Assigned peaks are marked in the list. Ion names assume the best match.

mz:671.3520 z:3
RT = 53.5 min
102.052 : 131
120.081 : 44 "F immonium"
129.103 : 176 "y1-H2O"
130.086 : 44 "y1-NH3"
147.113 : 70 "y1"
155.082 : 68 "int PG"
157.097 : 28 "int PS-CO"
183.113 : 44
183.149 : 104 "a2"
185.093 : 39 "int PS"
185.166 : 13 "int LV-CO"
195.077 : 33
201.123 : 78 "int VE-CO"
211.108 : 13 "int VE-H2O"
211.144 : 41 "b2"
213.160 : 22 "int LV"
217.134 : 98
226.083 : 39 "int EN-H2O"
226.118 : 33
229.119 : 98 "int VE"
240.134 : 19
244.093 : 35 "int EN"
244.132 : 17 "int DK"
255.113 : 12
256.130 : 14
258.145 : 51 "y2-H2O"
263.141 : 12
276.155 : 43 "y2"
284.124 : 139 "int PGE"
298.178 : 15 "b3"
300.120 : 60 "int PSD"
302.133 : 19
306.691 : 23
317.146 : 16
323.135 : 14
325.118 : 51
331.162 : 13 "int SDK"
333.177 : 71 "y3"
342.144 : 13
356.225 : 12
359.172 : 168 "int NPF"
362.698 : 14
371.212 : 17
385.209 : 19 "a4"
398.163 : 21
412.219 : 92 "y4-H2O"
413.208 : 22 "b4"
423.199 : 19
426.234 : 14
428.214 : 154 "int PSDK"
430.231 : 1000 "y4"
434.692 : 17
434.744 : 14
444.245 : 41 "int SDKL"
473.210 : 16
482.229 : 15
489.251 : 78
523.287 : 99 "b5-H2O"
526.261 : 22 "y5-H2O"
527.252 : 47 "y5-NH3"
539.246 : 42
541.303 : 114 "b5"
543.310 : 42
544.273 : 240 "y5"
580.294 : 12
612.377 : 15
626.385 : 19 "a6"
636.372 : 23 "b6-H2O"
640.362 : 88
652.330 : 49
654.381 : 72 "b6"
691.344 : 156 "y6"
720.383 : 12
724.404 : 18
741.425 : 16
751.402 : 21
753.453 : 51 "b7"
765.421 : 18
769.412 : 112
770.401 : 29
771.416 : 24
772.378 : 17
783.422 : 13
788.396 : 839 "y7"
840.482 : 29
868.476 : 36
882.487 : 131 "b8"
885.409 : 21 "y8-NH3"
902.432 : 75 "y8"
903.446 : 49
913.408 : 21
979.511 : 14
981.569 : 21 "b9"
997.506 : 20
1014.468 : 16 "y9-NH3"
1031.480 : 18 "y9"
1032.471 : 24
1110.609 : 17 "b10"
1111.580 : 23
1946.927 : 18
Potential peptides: {"LPSDKLVEVENPFNPGEK": "high"}
Modified residues: none
Calculated mass: 2011.0262 Da
Precursor mass error: +3.9 ppm
Matched intensity: 76%
Backbone bonds with an ion: 16 of 17
Source protein: Glutaconate CoA-transferase subunit A (HMPREF9195_01431, A0AA87NU66)
Location: 148-165
Neutral mass: 2011.034 Da
Order not shown by the fragments: L1-P2

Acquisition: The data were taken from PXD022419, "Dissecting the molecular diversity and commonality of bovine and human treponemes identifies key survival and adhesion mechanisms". Conditions of this sample: material: cell pellet. The sample was digested using trypsin. Mass spectrometer: Q Exactive.